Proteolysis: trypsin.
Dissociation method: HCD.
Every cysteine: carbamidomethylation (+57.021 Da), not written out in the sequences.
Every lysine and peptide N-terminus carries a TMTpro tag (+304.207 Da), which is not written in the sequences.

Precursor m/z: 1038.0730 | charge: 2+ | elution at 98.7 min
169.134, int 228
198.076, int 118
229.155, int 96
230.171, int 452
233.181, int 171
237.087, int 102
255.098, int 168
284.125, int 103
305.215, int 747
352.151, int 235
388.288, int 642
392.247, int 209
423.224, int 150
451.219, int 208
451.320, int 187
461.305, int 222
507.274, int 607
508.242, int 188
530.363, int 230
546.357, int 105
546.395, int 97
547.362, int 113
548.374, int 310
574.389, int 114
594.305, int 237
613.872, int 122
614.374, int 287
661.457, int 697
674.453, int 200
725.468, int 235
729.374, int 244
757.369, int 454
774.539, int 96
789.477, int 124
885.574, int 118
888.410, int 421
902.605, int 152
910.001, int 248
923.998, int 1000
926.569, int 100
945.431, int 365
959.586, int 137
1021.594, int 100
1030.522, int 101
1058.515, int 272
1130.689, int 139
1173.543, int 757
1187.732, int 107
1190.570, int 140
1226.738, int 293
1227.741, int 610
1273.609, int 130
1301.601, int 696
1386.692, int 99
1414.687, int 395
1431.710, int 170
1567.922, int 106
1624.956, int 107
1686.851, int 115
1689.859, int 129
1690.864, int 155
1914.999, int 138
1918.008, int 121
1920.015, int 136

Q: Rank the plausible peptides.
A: SDSYMGLDQIKPL
Confidence in the match: very strong, 99%
Not ruled out: none in contention

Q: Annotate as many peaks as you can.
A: 229.155 y2; 305.215 whole tag; 392.247 b1; 507.274 b2; 530.363 internal KP; 546.395 internal IK; 594.305 b3; 661.457 y3; 674.453 internal QIK; 729.374 a4; 757.369 b4; 774.539 y4; 789.477 internal DQIK; 885.574 y5-NH3; 888.410 b5; 902.605 y5; 923.998 b11++; 945.431 b6; 1030.522 a7; 1058.515 b7; 1173.543 b8; 1187.732 y8; 1273.609 a9; 1301.601 b9; 1386.692 a10; 1414.687 b10

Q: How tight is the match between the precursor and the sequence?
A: Calculation gives m/z 1038.0706, hence an error of +2.3 ppm.

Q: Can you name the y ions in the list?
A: y2, y3, y4, y5 and y8.